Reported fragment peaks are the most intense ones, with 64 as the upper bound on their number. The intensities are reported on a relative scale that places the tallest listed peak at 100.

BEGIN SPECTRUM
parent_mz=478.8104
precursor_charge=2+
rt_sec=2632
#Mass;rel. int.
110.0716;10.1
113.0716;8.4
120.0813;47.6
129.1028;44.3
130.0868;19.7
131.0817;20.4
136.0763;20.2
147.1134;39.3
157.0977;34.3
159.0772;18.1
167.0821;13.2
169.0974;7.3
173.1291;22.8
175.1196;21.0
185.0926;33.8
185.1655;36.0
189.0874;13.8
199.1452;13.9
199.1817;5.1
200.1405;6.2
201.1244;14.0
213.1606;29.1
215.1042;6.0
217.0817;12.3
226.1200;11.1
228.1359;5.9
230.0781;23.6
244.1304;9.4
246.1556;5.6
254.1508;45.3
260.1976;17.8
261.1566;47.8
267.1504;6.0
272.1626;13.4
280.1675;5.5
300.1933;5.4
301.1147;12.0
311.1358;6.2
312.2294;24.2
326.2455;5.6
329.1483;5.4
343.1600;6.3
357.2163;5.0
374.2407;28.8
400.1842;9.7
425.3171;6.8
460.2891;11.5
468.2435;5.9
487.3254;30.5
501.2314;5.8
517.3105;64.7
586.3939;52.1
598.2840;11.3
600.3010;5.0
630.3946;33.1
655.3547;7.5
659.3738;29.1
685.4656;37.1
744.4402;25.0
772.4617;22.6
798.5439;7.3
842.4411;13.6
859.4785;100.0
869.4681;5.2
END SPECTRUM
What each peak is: y1-H2O 129.1028 | y1-NH3 130.0868 | a2 131.0817 | y1 147.1134 | b2 159.0772 | y2-NH3 244.1304 | b3-H2O 254.1508 | y2 261.1566 | b3 272.1626 | internal SLV 300.1933 | internal LVV 312.2294 | internal VLL 326.2455 | y3-NH3 357.2163 | y3 374.2407 | internal LVVL 425.3171 | y4 487.3254 | y5 586.3939 | y6 685.4656 | y7 798.5439
Rank 1: ASLVVLLNK 99%
Modifications: none; Share of listed intensity explained: 36%; Bond coverage: 7 of 8; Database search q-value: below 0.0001

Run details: Proteins were proteolysed with trypsin. Peptide fragmentation: HCD.